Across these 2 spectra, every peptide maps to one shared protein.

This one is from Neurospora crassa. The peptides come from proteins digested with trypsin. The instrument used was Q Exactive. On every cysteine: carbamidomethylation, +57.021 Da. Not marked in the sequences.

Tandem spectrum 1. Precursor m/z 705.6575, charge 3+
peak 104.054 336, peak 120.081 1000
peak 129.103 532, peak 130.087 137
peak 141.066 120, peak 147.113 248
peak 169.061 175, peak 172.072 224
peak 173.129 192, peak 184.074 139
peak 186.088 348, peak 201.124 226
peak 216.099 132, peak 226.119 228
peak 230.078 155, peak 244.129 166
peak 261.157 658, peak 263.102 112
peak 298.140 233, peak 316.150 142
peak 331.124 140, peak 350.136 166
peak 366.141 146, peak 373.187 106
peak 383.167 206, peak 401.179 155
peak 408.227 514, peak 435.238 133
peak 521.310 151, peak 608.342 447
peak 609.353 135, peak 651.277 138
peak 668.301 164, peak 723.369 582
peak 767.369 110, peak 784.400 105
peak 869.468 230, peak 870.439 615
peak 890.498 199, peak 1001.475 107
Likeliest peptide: ANNTLGNVTDNMFDSLFNK
Certainty: very likely, 90%
Explained peaks:
peak 104.054 336 [M immonium], peak 120.081 1000 [F immonium]
peak 129.103 532 [y1-H2O], peak 130.087 137 [y1-NH3]
peak 141.066 120 [?], peak 147.113 248 [y1]
peak 169.061 175 [b2-NH3], peak 172.072 224 [internal GN]
peak 173.129 192 [internal VT-CO], peak 184.074 139 [?]
peak 186.088 348 [b2], peak 201.124 226 [internal VT]
peak 216.099 132 [internal NT], peak 226.119 228 [?]
peak 230.078 155 [internal DN], peak 244.129 166 [y2-NH3]
peak 261.157 658 [y2], peak 263.102 112 [internal FD]
peak 298.140 233 [internal VTD-H2O], peak 316.150 142 [internal VTD]
peak 331.124 140 [internal TDN], peak 350.136 166 [internal FDS]
peak 366.141 146 [?], peak 373.187 106 [a4]
peak 383.167 206 [b4-H2O], peak 401.179 155 [b4]
peak 408.227 514 [y3], peak 435.238 133 [?]
peak 521.310 151 [y4], peak 608.342 447 [y5]
peak 609.353 135 [?], peak 651.277 138 [?]
peak 668.301 164 [b7-NH3], peak 723.369 582 [y6]
peak 767.369 110 [b8-NH3], peak 784.400 105 [b8]
peak 869.468 230 [?], peak 870.439 615 [y7]
peak 890.498 199 [?], peak 1001.475 107 [y8]

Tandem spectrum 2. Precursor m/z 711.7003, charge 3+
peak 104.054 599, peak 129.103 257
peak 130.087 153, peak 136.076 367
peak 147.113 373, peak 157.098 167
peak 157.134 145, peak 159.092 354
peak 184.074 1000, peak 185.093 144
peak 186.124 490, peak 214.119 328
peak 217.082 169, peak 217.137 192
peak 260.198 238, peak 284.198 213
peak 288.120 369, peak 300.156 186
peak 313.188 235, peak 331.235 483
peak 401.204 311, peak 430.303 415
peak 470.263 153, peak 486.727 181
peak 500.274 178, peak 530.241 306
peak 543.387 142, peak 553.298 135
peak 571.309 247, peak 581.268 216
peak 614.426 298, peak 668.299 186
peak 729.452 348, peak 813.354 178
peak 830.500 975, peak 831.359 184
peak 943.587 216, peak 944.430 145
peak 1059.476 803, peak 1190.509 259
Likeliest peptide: SPSTHASYLDMITDAIVALK
Certainty: near certain, 99%
Explained peaks:
peak 104.054 599 [M immonium], peak 129.103 257 [y1-H2O]
peak 130.087 153 [y1-NH3], peak 136.076 367 [Y immonium]
peak 147.113 373 [y1], peak 157.098 167 [a2]
peak 157.134 145 [?], peak 159.092 354 [?]
peak 184.074 1000 [?], peak 185.093 144 [b2]
peak 186.124 490 [?], peak 214.119 328 [?]
peak 217.082 169 [internal TD], peak 217.137 192 [?]
peak 260.198 238 [y2], peak 284.198 213 [internal AIV]
peak 288.120 369 [internal TDA], peak 300.156 186 [internal DAI]
peak 313.188 235 [?], peak 331.235 483 [y3]
peak 401.204 311 [internal ITDA], peak 430.303 415 [y4]
peak 470.263 153 [?], peak 486.727 181 [?]
peak 500.274 178 [?], peak 530.241 306 [b10(2+)]
peak 543.387 142 [y5], peak 553.298 135 [?]
peak 571.309 247 [?], peak 581.268 216 [b6]
peak 614.426 298 [y6], peak 668.299 186 [b7]
peak 729.452 348 [y7], peak 813.354 178 [b8-H2O]
peak 830.500 975 [y8], peak 831.359 184 [b8]
peak 943.587 216 [y9], peak 944.430 145 [?]
peak 1059.476 803 [b10], peak 1190.509 259 [b11]

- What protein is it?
  Histone H1 (hH1, Q8J0U2).

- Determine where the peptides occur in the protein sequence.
  SPSTHASYLDMITDAIVALK (33-52), ANNTLGNVTDNMFDSLFNK (68-86).

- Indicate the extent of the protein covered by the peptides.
  17% coverage, from 39 of 236 residues.